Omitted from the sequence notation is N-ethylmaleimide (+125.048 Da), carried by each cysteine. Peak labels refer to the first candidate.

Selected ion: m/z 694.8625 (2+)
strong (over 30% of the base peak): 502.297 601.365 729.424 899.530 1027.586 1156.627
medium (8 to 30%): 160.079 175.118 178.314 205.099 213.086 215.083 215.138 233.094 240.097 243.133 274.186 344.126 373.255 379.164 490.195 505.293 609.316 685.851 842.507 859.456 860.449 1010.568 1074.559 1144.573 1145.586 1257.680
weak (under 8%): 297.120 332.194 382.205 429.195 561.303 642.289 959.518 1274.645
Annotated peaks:
| m/z | ion |
|---|---|
| 899.530 | y8 |
| 729.424 | y6 |
| 1027.586 | y9 |
| 1156.627 | y10 |
| 502.297 | y4 |
| 601.365 | y5 |
| 842.507 | y7 |
| 505.293 | y9-H2O 2+ |
| 205.099 | a2 |
| 233.094 | b2 |
| 344.126 | b3-H2O |
| 215.083 | b2-H2O |
| 373.255 | y3 |
| 685.851 | p-H2O 2+ |
| 1010.568 | y9-NH3 |
| 175.118 | y1 |
| 274.186 | y2 |
| 490.195 | b4 |
| 1257.680 | y11 |
| 642.289 | b6-H2O |
Peptide candidates:
- MTEQGLQVEVVR [high, 99%]
Modified residues: none; Formula: C58H101N17O20S; Calculated mass: 1387.7129 Da; Error: -1.8 ppm; Bond coverage: 11 of 11; Protein match: UDP-N-acetylglucosamine transferase subunit ALG13 (FGENESH: predicted gene_3.529, A0A0K3CC72); Precursor neutral mass: 1387.710 Da; Residues the ladder does not order: none

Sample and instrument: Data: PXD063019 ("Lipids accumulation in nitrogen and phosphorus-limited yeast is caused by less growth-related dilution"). Species in the dataset: Yarrowia lipolytica and Rhodotorula toruloides. The sample: strain: IFO0880; material: cells; method: label-free data-dependent acquisition, Orbitrap Fusion Lumos. Protease used: trypsin. Dissociation method: HCD.